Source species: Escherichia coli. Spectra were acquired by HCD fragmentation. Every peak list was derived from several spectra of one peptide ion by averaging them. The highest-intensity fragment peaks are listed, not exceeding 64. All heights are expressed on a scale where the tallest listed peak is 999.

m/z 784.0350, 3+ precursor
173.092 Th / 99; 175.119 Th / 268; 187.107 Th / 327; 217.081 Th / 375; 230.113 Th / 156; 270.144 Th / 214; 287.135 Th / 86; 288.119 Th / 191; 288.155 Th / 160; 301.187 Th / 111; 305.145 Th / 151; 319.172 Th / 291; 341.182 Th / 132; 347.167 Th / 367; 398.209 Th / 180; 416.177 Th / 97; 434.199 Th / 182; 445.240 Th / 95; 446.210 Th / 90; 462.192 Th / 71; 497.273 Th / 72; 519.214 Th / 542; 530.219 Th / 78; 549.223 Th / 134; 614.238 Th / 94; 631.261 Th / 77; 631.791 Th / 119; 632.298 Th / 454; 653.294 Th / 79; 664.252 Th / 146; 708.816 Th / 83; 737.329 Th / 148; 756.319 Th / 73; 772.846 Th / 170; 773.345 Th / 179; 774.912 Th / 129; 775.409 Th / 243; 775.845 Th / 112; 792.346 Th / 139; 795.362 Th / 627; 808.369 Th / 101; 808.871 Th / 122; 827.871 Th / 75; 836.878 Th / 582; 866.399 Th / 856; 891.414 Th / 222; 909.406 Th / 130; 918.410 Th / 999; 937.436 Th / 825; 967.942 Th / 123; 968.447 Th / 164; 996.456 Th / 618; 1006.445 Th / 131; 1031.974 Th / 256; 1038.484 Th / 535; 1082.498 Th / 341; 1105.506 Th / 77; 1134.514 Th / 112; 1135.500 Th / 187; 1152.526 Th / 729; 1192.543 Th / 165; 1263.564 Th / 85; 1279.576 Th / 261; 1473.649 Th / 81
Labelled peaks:
m/z 175.119: y(1)
m/z 319.172: y(3)
m/z 434.199: y(4)
m/z 549.223: y(5)
m/z 664.252: y(6)
m/z 792.346: y(7)
m/z 891.414: y(8)
m/z 446.210: y(8) 2+
m/z 1006.445: y(9)
m/z 1105.506: y(10)
m/z 1192.543: y(11)
m/z 1279.576: y(12)
m/z 708.816: y(13) 2+
m/z 1473.649: y(14)
m/z 737.329: y(14) 2+
m/z 772.846: y(15) 2+
m/z 808.369: y(16) 2+
m/z 836.878: y(17) 2+
m/z 918.410: y(18) 2+
m/z 967.942: y(19) 2+
m/z 996.456: y(20) 2+
m/z 1031.974: y(21) 2+
m/z 1082.498: y(22) 2+
m/z 187.107: b(2)
m/z 288.155: b(3)
m/z 827.871: y(17)-H2O 2+
m/z 909.406: y(18)-H2O 2+
m/z 270.144: b(3)-H2O
m/z 341.182: b(4)-H2O
m/z 497.273: b(6)-H2O
m/z 173.092: int TA
m/z 230.113: int TAG
m/z 773.345: y(15) 2+ isotope
m/z 808.871: y(16) 2+ isotope
m/z 968.447: y(19) 2+ isotope
Best candidate: SVTAGVYGAAGHSSVDVKDDDGSR (confidence 0.99)
Calculated monoisotopic mass: 2349.0833 Da | Share of listed intensity explained: 49% | Backbone bonds with an ion: 21 of 23 | Protein: Antigen 43 (flu, P39180)